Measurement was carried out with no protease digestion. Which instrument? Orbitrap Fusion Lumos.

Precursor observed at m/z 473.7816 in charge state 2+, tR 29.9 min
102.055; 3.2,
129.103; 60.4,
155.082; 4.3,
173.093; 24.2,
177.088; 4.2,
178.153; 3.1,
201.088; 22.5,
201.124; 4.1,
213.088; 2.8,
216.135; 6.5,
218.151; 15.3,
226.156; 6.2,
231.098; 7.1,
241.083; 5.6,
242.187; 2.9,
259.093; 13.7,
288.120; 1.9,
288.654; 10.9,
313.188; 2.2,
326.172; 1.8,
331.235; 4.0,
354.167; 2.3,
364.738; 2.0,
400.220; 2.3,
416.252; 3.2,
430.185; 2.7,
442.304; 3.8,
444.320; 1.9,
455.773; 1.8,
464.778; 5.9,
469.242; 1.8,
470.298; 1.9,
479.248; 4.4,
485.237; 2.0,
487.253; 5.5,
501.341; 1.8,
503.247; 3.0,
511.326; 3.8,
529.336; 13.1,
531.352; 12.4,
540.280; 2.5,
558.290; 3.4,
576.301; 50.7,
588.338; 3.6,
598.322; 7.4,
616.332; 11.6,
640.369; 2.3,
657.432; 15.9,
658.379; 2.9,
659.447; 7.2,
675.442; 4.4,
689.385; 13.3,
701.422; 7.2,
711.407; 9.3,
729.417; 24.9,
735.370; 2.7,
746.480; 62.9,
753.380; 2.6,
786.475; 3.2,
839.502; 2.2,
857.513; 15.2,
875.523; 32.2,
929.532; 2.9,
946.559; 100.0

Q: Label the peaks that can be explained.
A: 218.151 (y2), 331.235 (y3), 444.320 (y4), 531.352 (y5), 659.447 (y6), 746.480 (y7), 875.523 (y8), 201.088 (b2), 288.120 (b3), 503.247 (b5), 616.332 (b6), 729.417 (b7), 857.513 (b8), 201.124 (y2-NH3), 364.738 (y7-H2O++), 485.237 (b5-H2O), 598.322 (b6-H2O), 711.407 (b7-H2O), 839.502 (b8-H2O), 173.093 (a2), 588.338 (a6), 701.422 (a7), 464.778 (parent-H2O++), 946.559 (parent), 216.135 (internal-SK), 242.187 (internal-LK), 416.252 (internal-SKSL), 442.304 (internal-KSLL), 102.055 (immonium E)

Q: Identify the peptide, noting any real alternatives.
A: {"AESKSLLKA": 0.99}

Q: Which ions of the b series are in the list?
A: b2, b3, b5, b6, b7 and b8.

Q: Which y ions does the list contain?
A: y2, y3, y4, y5, y6, y7 and y8.

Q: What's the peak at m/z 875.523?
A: What appears at m/z 875.523 is y8, namely the last 8 residues (ESKSLLKA), charge 1+.

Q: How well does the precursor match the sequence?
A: theoretical_mz=473.7820; error=-0.9 ppm.